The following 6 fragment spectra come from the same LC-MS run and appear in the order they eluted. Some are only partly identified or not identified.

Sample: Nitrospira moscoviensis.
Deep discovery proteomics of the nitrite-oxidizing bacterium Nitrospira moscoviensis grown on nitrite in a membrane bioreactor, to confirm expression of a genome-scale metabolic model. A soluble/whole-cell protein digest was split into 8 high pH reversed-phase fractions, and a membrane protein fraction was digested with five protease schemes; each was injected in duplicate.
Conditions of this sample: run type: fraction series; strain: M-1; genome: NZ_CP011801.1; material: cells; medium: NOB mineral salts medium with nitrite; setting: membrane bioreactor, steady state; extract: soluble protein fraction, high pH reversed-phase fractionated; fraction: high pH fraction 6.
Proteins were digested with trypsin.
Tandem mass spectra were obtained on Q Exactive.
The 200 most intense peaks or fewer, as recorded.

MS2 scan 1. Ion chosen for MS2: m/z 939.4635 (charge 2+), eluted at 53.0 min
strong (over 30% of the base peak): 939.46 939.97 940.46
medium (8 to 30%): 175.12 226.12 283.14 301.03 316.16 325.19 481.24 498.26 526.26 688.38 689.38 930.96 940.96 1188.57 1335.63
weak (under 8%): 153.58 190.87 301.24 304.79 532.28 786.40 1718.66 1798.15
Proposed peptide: SGGPQVFLMSADGSNVRR
Probability: 0.60
Competing matches: other 0.40
Annotation:
y6: 688.38
internal-PQ: 226.12
y1: 175.12
prec-NH3++: 930.96
y12-NH3: 1335.63
y6 13C: 689.38
y11-NH3: 1188.57
internal-GPQ: 283.14
b6: 526.26
y9++: 481.24
internal-PQV: 325.19
y7-NH3: 786.40

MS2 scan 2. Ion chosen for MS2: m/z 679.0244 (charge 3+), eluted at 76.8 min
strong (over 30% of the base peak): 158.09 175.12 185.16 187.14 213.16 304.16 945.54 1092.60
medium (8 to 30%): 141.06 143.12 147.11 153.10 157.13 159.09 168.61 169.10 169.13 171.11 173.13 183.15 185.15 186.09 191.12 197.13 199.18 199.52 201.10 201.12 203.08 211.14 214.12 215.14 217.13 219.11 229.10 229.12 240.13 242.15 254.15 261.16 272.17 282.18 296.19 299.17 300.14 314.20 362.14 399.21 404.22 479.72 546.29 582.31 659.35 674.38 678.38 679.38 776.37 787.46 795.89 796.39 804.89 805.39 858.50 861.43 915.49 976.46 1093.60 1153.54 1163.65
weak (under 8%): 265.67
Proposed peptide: LVTIGGDDTAFSALKLEER
Probability: 0.99
Annotation:
a2: 185.16
y1: 175.12
internal-TI-CO: 187.14
b2: 213.16
y1-NH3: 158.09
y8: 945.54
y9: 1092.60
y2: 304.16
internal-TI: 215.14
b3-H2O: 296.19
y4: 546.29
y10: 1163.65
y15++: 804.89
internal-VT: 201.12
y15++ 13C: 805.39
y7: 858.50
internal-AF: 219.11
y9 13C: 1093.60
internal-IG: 171.11
y6: 787.46
internal-IG-CO: 143.12
y16++: 861.43
y15-H2O++: 795.89
internal-AF-CO: 191.12
internal-TI-H2O: 197.13
internal-VT-CO: 173.13
y5: 674.38
y14++: 776.37
y15-H2O++ 13C: 796.39
y10++: 582.31
b3: 314.20

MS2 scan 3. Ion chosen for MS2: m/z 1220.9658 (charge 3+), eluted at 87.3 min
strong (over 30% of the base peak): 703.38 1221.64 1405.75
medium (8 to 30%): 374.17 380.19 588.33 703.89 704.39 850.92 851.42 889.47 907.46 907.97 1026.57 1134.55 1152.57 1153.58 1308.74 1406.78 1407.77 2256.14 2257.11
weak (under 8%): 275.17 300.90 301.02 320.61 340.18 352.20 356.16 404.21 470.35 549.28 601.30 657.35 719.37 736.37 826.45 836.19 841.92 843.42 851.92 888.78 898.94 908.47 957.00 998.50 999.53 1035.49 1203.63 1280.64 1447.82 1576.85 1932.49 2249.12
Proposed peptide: ELMVQVHDTVPHTVNIVTAGNPPGQPIEVALEAGK
Probability: 0.90
Annotation:
y14: 1405.75
y14++: 703.38
y10: 1026.57
y14++ 13C: 703.89
b16++: 907.46
b15++ 13C: 851.42
b15++: 850.92
internal-PPGQ: 380.19
b10: 1152.57
b10-H2O: 1134.55
b10 13C: 1153.58
b3: 374.17
b21: 2256.14
y6: 588.33
y14++ 13C2: 704.39
y3: 275.17
b15++ 13C2: 851.92
b18-H2O++: 998.50
internal-PHTVN: 549.28
b9-H2O: 1035.49
b15-H2O++: 841.92
b5: 601.30
y4: 404.21
b16-NH3++: 898.94
b17++: 957.00
b3-H2O: 356.16
internal-PIE: 340.18

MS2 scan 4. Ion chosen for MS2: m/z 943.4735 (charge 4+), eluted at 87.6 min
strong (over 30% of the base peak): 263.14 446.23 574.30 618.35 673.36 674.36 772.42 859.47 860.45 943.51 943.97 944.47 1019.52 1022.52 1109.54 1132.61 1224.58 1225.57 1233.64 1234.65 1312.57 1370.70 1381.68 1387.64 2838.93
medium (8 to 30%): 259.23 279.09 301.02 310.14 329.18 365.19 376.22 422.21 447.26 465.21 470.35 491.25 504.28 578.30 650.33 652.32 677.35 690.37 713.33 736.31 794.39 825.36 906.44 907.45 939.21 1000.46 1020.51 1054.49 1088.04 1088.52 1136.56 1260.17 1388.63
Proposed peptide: AVGHGVTLHYFAQHQAETLNPEHTILESLEEATK
Probability: 0.90
Annotation:
y9: 1019.52
b19-NH3++: 1022.52
y10: 1132.61
y12: 1370.70
y11: 1233.64
b13: 1381.68
y11 13C: 1234.65
b20++: 1088.04
y6: 690.37
y12-NH3++: 677.35
y8: 906.44
prec-NH3++++: 939.21
b4: 365.19
internal-TLN: 329.18
b21++: 1136.56
b5: 422.21

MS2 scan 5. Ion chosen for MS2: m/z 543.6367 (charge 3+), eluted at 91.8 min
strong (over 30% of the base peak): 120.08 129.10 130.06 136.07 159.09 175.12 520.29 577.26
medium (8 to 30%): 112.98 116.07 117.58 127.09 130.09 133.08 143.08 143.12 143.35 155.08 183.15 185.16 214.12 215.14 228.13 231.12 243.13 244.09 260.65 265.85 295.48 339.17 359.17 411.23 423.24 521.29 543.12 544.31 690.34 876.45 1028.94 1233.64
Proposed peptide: LEVGAVLANEIPTFR
Probability: 0.90
Annotation:
y4: 520.29
imm. F: 120.08
y1: 175.12
b2: 243.13
y4++: 260.65
y4 13C: 521.29
internal-VGA: 228.13
y7: 876.45
a2: 215.14

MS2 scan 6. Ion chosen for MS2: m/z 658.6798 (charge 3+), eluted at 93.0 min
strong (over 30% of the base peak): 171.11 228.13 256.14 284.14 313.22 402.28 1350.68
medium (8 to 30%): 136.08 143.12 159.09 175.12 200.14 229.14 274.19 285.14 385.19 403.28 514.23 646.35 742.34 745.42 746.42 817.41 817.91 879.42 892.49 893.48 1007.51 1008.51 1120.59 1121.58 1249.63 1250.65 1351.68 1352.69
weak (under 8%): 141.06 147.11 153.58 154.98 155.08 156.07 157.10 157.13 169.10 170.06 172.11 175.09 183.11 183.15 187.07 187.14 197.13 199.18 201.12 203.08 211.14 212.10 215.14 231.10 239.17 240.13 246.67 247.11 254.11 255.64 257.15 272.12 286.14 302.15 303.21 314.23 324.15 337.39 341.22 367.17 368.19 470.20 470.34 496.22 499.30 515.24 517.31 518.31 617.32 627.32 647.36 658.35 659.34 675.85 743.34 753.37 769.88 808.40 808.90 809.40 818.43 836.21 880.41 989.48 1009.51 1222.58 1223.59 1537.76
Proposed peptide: IGGLPWTEIDFVEDVRK
Probability: 0.99
Annotation:
b3: 228.13
y3: 402.28
internal-PW: 284.14
b2: 171.11
a4: 313.22
internal-PW-CO: 256.14
y11: 1350.68
y8: 1007.51
y7: 892.49
imm. W: 159.09
y11 13C: 1351.68
a2: 143.12
y9: 1120.59
y5: 646.35
y10: 1249.63
a3: 200.14
internal-PWTE: 514.23
y13++: 817.41
internal-PWT: 385.19
y8 13C: 1008.51
internal-PWTEID: 742.34
y13++ 13C: 817.91
y3 13C: 403.28
internal-PW 13C: 285.14
y6: 745.42
y11 13C2: 1352.69
y6 13C: 746.42
y10 13C: 1250.65
b3 13C: 229.14
y1: 147.11
a4 13C: 314.23
y4: 517.31
internal-PW-CO 13C: 257.15
internal-PWTEID 13C: 743.34
internal-PWT-H2O: 367.17
y5 13C: 647.36
b4: 341.22
y2: 303.21
y4 13C: 518.31
y4-H2O: 499.30
y13-H2O++: 808.40
internal-LP-CO: 183.15
y11++: 675.85
y8 13C2: 1009.51
y13-H2O++ 13C: 808.90
y13-H2O++ 13C2: 809.40
internal-TE: 231.10
internal-LP: 211.14
b2 13C: 172.11